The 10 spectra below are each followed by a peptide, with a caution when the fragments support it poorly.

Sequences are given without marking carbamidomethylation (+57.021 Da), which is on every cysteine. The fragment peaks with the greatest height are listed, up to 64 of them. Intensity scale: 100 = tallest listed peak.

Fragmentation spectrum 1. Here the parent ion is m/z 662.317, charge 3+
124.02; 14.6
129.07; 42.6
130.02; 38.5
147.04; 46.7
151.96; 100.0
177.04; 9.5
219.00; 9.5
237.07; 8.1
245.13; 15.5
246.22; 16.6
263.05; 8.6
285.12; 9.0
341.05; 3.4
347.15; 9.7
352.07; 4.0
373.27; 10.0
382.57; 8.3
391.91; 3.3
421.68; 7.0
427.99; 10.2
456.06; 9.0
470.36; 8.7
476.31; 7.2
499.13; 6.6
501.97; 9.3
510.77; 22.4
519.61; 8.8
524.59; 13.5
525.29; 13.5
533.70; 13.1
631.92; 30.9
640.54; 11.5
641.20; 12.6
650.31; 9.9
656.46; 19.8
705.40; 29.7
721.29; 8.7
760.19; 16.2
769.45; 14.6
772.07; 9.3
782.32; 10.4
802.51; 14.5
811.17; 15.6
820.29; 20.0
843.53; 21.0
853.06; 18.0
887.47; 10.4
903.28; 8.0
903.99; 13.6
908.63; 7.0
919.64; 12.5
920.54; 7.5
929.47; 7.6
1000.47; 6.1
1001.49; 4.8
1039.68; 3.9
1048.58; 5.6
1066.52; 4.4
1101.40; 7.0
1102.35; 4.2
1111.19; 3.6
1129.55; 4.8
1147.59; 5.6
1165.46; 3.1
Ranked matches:
1) [Acetyl]-HTTERDFHVDEQTTVK - probable
Calculated monoisotopic mass: 1983.9286 Da; Intensity explained: 54%; Cleavages seen: 12 of 15; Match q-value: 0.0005; Order taken from the database: E4-D6, E11-Q12
Marked peaks: 129.07 -> y1-H2O; 147.04 -> y1; 151.96 -> a1; 246.22 -> y2; 263.05 -> b2-H2O; 347.15 -> y3; 391.91 -> b6^2+; 533.70 -> b8^2+; 631.92 -> b10-H2O^2+; 641.20 -> b10^2+; 650.31 -> b5-NH3; 656.46 -> precursor-H2O^3+; 705.40 -> y6 or b11^2+; 769.45 -> b12^2+; 782.32 -> b6; 802.51 -> y13^2+; 820.29 -> y7; 853.06 -> y14^2+; 903.28 -> y15^2+; 919.64 -> y8 or b15^2+; 929.47 -> b7; 1048.58 -> b8-H2O; 1066.52 -> b8; 1147.59 -> b9-H2O; 1165.46 -> b9

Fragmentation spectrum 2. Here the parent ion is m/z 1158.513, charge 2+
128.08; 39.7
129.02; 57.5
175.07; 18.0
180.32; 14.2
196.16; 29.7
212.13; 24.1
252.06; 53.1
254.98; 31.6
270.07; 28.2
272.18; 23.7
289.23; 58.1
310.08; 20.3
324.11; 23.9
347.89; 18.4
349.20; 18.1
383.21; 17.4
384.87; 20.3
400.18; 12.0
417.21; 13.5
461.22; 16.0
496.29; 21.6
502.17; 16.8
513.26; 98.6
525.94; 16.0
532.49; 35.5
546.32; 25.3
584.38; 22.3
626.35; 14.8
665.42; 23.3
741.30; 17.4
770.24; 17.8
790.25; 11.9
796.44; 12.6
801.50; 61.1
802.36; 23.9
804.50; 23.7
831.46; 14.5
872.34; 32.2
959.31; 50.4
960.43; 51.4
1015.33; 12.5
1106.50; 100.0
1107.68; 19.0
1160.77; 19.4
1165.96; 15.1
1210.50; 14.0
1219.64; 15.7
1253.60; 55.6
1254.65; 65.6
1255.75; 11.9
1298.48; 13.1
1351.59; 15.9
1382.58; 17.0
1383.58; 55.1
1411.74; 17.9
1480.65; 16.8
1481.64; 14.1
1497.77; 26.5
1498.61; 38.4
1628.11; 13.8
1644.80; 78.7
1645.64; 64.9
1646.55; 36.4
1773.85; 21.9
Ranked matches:
1) [Acetyl]-INNCKFDEFFSAGCAPGSPR - likely
2) INNCK[Acetyl]FDEFFSAGCAPGSPR - unlikely
The fragments leave the site open.
Marked peaks, taking the likeliest candidate: 128.08 -> a1; 175.07 -> y1; 252.06 -> b2-H2O; 270.07 -> b2; 272.18 -> y2; 496.29 -> y5-NH3; 513.26 -> y5; 584.38 -> y6; 801.50 -> y8; 872.34 -> y9; 959.31 -> y10; 1106.50 -> y11; 1107.68 -> y11 isotope; 1210.50 -> b9; 1253.60 -> y12; 1382.58 -> y13; 1480.65 -> y14-NH3; 1481.64 -> y14-NH3 isotope; 1497.77 -> y14; 1498.61 -> b12-NH3; 1644.80 -> y15; 1645.64 -> y15 isotope

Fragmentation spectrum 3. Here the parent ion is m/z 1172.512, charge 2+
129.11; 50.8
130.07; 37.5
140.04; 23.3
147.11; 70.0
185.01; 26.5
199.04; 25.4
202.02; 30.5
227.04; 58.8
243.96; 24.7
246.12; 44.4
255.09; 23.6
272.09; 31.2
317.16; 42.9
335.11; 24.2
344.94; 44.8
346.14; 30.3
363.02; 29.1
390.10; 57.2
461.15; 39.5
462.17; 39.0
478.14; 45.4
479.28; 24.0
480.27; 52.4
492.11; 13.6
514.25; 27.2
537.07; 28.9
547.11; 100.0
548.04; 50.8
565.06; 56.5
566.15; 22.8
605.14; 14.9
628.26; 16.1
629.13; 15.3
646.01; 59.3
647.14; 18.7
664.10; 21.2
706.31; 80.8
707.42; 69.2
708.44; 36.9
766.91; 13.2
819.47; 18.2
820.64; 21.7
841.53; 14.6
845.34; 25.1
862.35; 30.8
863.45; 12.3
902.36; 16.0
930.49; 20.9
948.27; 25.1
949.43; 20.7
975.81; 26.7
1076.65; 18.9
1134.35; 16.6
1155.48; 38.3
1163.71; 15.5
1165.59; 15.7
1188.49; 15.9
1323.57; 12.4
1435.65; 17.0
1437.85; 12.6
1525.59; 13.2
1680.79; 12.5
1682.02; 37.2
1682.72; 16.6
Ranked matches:
1) [Acetyl]-CCDSVSEDCIKELPEYAVK - probable
Calculated monoisotopic mass: 2343.0069 Da; Intensity explained: 41%; Cleavages seen: 11 of 18; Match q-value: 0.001; Order taken from the database: C1-C2, S6-I10, K11-E12, P14-E15
Marked peaks: 129.11 -> y1-H2O; 147.11 -> y1; 246.12 -> y2; 317.16 -> y3; 335.11 -> a2; 344.94 -> b2-H2O; 363.02 -> b2; 478.14 -> b3; 480.27 -> y4; 537.07 -> a4; 547.11 -> b4-H2O; 565.06 -> b4; 566.15 -> b4 isotope; 664.10 -> b5; 706.31 -> y6; 819.47 -> y7; 930.49 -> y8-H2O; 1076.65 -> y9; 1163.71 -> precursor-H2O^2+; 1525.59 -> b12; 1680.79 -> y14

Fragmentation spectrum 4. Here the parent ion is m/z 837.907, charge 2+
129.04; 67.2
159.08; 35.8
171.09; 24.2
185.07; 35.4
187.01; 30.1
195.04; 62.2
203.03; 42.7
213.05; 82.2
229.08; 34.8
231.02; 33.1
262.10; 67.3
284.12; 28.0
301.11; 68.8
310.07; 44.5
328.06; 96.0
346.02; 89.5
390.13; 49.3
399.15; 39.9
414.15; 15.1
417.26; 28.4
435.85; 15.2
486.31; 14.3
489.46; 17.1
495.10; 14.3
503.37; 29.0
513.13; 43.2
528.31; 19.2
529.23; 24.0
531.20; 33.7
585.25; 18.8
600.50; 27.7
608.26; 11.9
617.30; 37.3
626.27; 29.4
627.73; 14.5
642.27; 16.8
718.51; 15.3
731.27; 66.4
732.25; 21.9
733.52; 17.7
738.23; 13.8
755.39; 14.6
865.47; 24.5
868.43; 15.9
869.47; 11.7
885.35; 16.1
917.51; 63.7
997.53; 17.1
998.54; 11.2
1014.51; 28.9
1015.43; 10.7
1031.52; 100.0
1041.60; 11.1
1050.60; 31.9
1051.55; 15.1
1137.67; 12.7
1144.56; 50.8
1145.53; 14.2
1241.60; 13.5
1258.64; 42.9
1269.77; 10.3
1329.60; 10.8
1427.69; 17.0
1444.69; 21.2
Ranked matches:
1) [Acetyl]-TSDANINWNNLKDK - likely
Marked peaks: 129.04 -> y1-H2O; 159.08 -> immonium W; 203.03 -> a2; 213.05 -> b2-H2O; 231.02 -> b2; 262.10 -> y2; 328.06 -> b3-H2O; 346.02 -> b3; 390.13 -> y3; 399.15 -> b4-H2O; 417.26 -> b4; 486.31 -> y4-NH3; 503.37 -> y4; 513.13 -> b5-H2O; 531.20 -> b5; 617.30 -> y5; 626.27 -> b6-H2O; 731.27 -> y6; 732.25 -> y6 isotope; 917.51 -> y7; 1014.51 -> y8-NH3; 1015.43 -> y8-NH3 isotope; 1031.52 -> y8; 1144.56 -> y9; 1145.53 -> y9 isotope; 1241.60 -> y10-NH3; 1258.64 -> y10; 1329.60 -> y11; 1427.69 -> y12-NH3; 1444.69 -> y12

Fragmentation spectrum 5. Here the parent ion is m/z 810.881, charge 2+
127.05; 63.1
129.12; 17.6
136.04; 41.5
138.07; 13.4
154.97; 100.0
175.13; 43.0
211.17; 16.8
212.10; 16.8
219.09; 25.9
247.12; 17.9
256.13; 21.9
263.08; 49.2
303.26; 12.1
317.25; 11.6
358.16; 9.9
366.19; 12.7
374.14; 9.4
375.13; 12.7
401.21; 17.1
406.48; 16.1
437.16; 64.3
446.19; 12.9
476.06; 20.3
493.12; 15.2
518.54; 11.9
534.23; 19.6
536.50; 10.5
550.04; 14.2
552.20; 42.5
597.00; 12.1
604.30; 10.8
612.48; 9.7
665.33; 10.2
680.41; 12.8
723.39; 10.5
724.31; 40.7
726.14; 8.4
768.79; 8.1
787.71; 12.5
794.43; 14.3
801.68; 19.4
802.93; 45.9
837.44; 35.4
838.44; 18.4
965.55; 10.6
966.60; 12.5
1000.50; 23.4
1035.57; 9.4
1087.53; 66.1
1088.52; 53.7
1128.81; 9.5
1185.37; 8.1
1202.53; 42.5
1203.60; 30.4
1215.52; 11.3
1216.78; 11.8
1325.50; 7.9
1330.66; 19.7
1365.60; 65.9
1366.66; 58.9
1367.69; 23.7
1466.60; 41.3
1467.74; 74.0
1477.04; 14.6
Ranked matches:
1) [Delta:H(2)C(2)]-KTYDSYLGDDYVR - probable
Calculated monoisotopic mass: 1619.7468 Da; Intensity explained: 57%; Cleavages seen: 10 of 12; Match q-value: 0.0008; Order taken from the database: G8-D9, Y11-V12
Marked peaks: 127.05 -> a1; 136.04 -> immonium Y; 154.97 -> b1; 175.13 -> y1; 256.13 -> b2; 401.21 -> b3-H2O; 437.16 -> y3; 534.23 -> b4; 552.20 -> y4; 604.30 -> b5-NH3; 724.31 -> y6; 801.68 -> precursor-H2O^2+; 837.44 -> y7; 838.44 -> y7 isotope; 1000.50 -> y8; 1087.53 -> y9; 1088.52 -> y9 isotope; 1202.53 -> y10; 1203.60 -> y10 isotope; 1365.60 -> y11; 1366.66 -> y11 isotope; 1466.60 -> y12

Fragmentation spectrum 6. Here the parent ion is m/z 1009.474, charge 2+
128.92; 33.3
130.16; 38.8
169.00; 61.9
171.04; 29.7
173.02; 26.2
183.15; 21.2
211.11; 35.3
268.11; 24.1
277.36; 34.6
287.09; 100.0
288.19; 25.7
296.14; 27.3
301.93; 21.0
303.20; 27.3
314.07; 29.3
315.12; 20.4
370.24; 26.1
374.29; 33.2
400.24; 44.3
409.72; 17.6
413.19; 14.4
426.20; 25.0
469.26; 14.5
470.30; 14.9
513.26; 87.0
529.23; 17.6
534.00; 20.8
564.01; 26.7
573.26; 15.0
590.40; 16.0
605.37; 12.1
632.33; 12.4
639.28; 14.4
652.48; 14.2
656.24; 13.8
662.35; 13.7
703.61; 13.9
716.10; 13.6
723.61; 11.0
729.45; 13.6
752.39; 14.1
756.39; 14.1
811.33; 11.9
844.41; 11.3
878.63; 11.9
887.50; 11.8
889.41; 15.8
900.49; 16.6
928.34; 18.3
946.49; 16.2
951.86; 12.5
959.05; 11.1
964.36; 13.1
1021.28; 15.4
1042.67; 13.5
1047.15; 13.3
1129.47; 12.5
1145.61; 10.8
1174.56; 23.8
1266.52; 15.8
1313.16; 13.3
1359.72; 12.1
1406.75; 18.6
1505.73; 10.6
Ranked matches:
1) [Delta:H(2)C(2)]-MELVGCELNGCSEPLGVK - possible
Marked peaks: 128.92 -> y1-H2O; 130.16 -> a1; 287.09 -> b2; 303.20 -> y3; 400.24 -> b3; 513.26 -> y5; 716.10 -> b6; 729.45 -> y7; 889.41 -> y8; 946.49 -> y9; 1129.47 -> b10; 1505.73 -> b13

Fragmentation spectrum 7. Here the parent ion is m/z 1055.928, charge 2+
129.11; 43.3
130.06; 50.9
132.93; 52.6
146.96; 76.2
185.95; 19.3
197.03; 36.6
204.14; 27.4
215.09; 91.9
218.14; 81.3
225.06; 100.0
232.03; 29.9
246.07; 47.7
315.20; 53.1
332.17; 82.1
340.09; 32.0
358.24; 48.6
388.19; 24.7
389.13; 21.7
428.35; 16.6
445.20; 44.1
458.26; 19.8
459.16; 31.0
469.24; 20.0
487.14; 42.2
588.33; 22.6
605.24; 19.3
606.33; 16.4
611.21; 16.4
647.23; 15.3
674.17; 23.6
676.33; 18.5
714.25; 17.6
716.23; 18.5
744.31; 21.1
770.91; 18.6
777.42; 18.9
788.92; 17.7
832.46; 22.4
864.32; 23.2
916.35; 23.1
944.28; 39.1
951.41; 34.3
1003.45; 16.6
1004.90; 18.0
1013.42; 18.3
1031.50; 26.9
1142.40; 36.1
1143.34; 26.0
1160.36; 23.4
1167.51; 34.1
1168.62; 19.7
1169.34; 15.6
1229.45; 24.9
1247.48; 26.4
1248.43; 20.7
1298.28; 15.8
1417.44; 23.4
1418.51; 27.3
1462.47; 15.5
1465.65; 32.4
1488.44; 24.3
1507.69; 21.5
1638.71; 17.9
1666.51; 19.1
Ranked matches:
1) [Acetyl]-SLDECCHSESSTACLNAK - probable
Calculated monoisotopic mass: 2109.8402 Da; Intensity explained: 65%; Cleavages seen: 15 of 17; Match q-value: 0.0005; Order taken from the database: L2-D3, C6-H7
Marked peaks: 129.11 -> y1-H2O; 130.06 -> b1; 146.96 -> y1; 215.09 -> a2; 218.14 -> y2; 225.06 -> b2-H2O; 332.17 -> y3; 340.09 -> b3-H2O; 358.24 -> b3; 445.20 -> y4; 459.16 -> a4; 469.24 -> b4-H2O; 487.14 -> b4; 588.33 -> y5-NH3; 605.24 -> y5; 647.23 -> b5; 676.33 -> y6; 777.42 -> y7; 864.32 -> y8; 916.35 -> a7; 944.28 -> b7; 951.41 -> y9; 1013.42 -> b8-H2O; 1031.50 -> b8; 1142.40 -> b9-H2O; 1143.34 -> b9-H2O isotope; 1160.36 -> b9; 1167.51 -> y11; 1168.62 -> y11 isotope; 1229.45 -> b10-H2O; 1247.48 -> b10; 1248.43 -> b10 isotope; 1417.44 -> b12-H2O; 1488.44 -> b13-H2O; 1666.51 -> b14

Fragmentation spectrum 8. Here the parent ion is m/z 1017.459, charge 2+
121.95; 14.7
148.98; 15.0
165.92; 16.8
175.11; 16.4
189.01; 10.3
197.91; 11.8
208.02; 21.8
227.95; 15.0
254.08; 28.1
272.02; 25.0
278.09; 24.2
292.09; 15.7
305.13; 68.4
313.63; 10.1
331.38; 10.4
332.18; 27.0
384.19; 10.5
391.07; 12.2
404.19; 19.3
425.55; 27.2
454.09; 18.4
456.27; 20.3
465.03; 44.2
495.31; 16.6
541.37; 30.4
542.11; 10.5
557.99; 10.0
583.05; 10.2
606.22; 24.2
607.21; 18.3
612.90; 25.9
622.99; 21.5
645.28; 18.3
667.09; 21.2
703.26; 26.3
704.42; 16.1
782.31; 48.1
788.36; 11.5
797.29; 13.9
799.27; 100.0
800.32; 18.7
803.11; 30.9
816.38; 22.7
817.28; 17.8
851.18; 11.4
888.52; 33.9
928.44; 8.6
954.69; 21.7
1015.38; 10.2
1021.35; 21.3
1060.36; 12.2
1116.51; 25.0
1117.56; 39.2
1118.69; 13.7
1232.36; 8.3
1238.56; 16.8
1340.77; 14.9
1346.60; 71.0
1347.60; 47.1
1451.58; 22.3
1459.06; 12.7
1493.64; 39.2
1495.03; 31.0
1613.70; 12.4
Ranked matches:
1) [Acetyl]-DFVHFDDTSEPPTETVR - likely
Marked peaks: 175.11 -> y1; 305.13 -> b2; 404.19 -> b3; 465.03 -> y8^2+; 541.37 -> b4; 799.27 -> y7; 800.32 -> y7 isotope; 803.11 -> b6; 928.44 -> y8; 1015.38 -> y9; 1116.51 -> y10; 1346.60 -> y12; 1347.60 -> y12 isotope; 1493.64 -> y13; 1613.70 -> y14-NH3

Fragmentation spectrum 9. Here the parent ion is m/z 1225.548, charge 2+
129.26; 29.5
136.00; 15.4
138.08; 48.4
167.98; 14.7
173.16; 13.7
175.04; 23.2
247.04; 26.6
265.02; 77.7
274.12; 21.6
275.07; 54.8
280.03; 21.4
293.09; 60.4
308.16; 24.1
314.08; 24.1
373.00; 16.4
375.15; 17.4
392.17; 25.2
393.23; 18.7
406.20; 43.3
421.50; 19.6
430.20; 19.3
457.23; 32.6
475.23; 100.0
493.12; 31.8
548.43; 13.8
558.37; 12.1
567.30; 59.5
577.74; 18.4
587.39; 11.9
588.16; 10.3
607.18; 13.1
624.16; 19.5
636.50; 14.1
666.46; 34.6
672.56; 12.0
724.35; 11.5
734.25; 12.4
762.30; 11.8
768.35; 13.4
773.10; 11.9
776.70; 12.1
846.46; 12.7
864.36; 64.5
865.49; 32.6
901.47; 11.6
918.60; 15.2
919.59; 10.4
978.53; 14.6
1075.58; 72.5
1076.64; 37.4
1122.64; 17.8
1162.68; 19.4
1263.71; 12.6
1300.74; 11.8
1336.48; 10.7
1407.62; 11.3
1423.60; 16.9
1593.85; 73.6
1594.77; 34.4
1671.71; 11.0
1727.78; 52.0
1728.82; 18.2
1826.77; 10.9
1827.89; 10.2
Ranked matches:
1) [Acetyl]-SYLSMVGSCCTSPNPTVCFLK - probable
Calculated monoisotopic mass: 2449.0786 Da; Intensity explained: 51%; Cleavages seen: 12 of 20; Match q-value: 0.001; Order taken from the database: S1-Y2, G7-C9, N14-T16, C18-K21
Marked peaks: 136.00 -> immonium Y; 265.02 -> a2; 275.07 -> b2-H2O; 293.09 -> b2; 406.20 -> b3; 475.23 -> b4-H2O; 493.12 -> b4; 567.30 -> y4; 624.16 -> b5; 666.46 -> y5; 762.30 -> b7-H2O; 846.46 -> y7-H2O; 864.36 -> y7 or y15^2+; 978.53 -> y8; 1075.58 -> y9; 1076.64 -> y9 isotope; 1162.68 -> y10; 1263.71 -> y11; 1423.60 -> y12; 1727.78 -> y15; 1728.82 -> y15 isotope; 1826.77 -> y16; 1827.89 -> y16 isotope

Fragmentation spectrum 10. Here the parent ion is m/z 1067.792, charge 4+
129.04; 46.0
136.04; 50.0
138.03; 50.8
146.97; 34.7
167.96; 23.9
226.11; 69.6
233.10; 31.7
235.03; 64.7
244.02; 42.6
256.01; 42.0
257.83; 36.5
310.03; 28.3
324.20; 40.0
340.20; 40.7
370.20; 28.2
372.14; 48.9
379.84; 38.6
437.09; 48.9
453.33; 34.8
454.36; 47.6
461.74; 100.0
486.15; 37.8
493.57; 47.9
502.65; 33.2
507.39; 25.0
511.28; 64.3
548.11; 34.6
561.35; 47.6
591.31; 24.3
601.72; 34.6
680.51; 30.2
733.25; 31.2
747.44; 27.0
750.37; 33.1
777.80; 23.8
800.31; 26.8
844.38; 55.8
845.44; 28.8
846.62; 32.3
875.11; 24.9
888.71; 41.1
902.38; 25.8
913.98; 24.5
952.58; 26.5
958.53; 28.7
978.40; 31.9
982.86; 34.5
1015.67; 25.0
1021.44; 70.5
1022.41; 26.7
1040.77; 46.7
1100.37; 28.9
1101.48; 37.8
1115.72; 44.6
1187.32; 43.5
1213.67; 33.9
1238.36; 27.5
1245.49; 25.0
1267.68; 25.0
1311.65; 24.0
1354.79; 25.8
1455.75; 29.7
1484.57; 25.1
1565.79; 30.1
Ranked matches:
1) HADIPESATVVFSTSGETEVNKELNLAQLEVNPGEGIMLK selected as M+1 - probable
Calculated monoisotopic mass: 4266.1366 Da; Intensity explained: 34%; Cleavages seen: 15 of 39; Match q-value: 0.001; Order taken from the database: H1-D3, E6-S7, A8-T9, V11-F12, S13-T14, S15-G16, E17-Q28, L29-V31, G34-E35, G36-L39
Marked peaks: 129.04 -> y1-H2O; 146.97 -> y1; 324.20 -> b3; 437.09 -> b4; 461.74 -> b9^2+; 511.28 -> b10^2+; 561.35 -> y5; 747.44 -> y7; 750.37 -> b7; 800.31 -> b16^2+; 844.38 -> y8; 845.44 -> y8 isotope; 958.53 -> y9; 1021.44 -> b10; 1022.41 -> b10 isotope; 1245.49 -> y35^3+; 1267.68 -> b12; 1354.79 -> b13 or y25-NH3^2+; 1455.75 -> b14; 1484.57 -> b28^2+

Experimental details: Species of origin: Danio rerio. The peptides come from proteins digested with trypsin. Peptides were fragmented with HCD and the spectra were recorded on LTQ Orbitrap. The fragment scans are low resolution (about ±0.5 m/z).